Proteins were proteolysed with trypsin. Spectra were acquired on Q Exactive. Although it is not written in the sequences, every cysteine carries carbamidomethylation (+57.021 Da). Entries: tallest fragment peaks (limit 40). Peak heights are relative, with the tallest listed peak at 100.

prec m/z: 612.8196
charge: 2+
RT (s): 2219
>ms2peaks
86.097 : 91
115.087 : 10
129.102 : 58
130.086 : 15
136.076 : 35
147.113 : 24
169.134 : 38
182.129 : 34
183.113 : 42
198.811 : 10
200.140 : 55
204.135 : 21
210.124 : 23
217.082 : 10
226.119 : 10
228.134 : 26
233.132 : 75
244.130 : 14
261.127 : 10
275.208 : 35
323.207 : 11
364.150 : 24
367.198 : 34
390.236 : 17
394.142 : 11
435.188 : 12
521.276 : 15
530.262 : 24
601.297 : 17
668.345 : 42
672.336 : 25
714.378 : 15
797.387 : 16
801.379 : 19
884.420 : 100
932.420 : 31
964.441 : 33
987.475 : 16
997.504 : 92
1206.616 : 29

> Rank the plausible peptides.
  QVISEFMDKK	firm, 99%

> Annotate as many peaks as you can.
86.097: immonium L/I
129.102: y1-H2O
130.086: y1-NH3
147.113: y1
200.140: a2
210.124: b2-H2O
217.082: int. SE
228.134: b2
244.130: int. DK
275.208: y2
323.207: b3-H2O
364.150: int. SEF
390.236: y3
394.142: int. FMD
521.276: y4
668.345: y5
797.387: y6
884.420: y7
932.420: b8-H2O
997.504: y8
Likely also present: M[Oxidation]IYEAAYYGK [z=2] - y2 204.135, b2 261.127, y3 367.198, y4 530.262, y5 601.297, y6 672.336, y7 801.379, y8 964.441